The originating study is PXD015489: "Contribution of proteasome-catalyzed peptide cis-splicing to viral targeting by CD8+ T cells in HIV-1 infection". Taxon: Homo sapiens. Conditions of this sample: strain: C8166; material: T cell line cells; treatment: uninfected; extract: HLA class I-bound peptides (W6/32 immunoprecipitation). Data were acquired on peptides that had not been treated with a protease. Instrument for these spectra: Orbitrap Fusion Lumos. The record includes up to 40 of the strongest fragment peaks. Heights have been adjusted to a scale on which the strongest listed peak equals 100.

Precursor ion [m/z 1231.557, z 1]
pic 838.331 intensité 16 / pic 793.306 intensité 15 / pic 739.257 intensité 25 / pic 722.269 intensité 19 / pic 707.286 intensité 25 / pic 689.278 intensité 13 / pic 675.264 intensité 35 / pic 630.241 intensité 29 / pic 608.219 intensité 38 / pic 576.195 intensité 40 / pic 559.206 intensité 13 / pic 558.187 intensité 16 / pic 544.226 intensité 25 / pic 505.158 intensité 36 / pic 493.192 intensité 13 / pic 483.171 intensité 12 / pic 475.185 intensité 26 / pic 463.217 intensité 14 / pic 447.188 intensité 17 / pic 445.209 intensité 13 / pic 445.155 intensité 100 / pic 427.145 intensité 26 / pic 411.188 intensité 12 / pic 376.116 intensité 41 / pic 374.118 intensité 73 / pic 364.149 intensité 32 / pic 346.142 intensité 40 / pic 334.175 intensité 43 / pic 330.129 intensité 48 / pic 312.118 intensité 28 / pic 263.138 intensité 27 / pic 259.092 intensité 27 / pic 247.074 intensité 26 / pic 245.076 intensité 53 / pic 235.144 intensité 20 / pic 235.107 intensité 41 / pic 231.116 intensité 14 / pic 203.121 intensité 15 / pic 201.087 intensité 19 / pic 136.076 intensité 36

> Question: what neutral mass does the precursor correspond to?
In daltons, 1230.550, from (m/z − 1.00728) × 1.

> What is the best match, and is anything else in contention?
1. VMDEEAYVLY (0.98)

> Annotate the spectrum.
| m/z | ion |
|---|---|
| 231.116 | b2 |
| 346.142 | b3 |
| 475.185 | b4 |
| 675.264 | b6 |
| 838.331 | b7 |
| 203.121 | a2 |
| 447.188 | a4 |
| 136.076 | Y immonium |